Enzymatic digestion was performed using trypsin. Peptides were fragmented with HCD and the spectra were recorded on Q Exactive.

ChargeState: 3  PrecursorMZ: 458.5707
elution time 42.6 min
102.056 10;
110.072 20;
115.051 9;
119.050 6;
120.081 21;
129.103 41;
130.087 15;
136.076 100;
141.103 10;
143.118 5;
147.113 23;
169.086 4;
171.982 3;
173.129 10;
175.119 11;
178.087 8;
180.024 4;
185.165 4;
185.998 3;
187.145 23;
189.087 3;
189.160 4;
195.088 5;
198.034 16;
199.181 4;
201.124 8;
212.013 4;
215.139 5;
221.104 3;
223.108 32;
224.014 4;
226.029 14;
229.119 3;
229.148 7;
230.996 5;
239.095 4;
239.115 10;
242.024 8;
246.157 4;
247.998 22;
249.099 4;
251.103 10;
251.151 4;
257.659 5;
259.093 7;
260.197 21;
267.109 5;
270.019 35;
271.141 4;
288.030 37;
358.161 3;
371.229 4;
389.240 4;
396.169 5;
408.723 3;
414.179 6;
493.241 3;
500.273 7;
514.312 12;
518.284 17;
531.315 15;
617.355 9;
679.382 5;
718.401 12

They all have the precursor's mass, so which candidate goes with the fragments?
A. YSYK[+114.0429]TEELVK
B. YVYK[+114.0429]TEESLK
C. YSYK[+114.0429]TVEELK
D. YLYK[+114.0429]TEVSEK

YSYK[+114.0429]TVEELK, choice C. Matches (b and y ions) = 4 for A, 2 for B, 8 for C and 1 for D.

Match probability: 99%
Peak labels:
  102.06 imm(E)
  129.10 y(1)-H2O
  130.09 y(1)-NH3
  136.08 imm(Y)
  147.11 y(1)
  223.11 a(2)
  251.10 b(2)
  260.20 y(2)
  358.16 int VEE
  371.23 y(3)-H2O
  389.24 y(3)
  493.24 b(7)²⁺
  500.27 y(4)-H2O
  518.28 y(4)
  617.36 y(5)
  718.40 y(6)